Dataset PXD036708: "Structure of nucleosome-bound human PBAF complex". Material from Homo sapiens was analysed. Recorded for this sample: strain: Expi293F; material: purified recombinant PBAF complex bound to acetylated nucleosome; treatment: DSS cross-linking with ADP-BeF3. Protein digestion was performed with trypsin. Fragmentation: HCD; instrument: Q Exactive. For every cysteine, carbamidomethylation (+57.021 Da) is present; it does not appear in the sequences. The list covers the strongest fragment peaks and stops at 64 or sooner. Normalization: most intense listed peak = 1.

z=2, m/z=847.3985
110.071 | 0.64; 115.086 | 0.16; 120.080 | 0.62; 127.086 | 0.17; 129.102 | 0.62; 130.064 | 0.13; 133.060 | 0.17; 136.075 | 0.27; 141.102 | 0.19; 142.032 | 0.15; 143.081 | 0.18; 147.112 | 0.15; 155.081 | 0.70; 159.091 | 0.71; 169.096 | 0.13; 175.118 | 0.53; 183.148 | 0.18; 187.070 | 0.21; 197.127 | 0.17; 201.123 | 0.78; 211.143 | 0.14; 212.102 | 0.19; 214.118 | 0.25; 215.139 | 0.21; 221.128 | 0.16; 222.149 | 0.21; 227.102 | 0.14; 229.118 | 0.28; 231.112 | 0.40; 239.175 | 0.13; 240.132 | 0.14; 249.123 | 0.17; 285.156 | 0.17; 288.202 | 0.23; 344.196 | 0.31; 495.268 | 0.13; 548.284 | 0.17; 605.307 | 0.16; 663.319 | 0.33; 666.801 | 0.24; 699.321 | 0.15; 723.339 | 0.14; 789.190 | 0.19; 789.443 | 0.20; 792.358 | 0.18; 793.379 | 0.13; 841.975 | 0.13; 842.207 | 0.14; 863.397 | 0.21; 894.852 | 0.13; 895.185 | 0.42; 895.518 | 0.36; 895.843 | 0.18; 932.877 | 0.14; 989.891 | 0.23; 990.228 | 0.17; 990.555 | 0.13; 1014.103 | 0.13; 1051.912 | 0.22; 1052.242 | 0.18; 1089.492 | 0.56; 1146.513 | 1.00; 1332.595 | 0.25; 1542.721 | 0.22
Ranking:
1. FTLWGPEAEGGWTSR [high]
Molecular formula: C78H108N20O23
Calculated monoisotopic mass: 1692.7896 Da
Precursor error: -4.2 ppm
Bond coverage: 8 of 14
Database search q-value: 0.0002
Protein match: Transcriptional adapter 2-beta (TADA2B, Q86TJ2)
Position in protein: 59-73
Organism: Homo sapiens
Stretches of unproven order: F1-T2, P6-E7, G10-S14
Fragment assignments: [(1146.513, "y11"), (159.091, "Imm-W"), (120.080, "Imm-F"), (1089.492, "y10"), (175.118, "y1"), (231.112, "b2-H2O"), (663.319, "y6"), (344.196, "b3-H2O"), (1332.595, "y12"), (666.801, "y12++"), (863.397, "y8"), (792.358, "y7"), (548.284, "b4"), (249.123, "b2"), (605.307, "b5"), (221.128, "a2"), (723.339, "y13++")]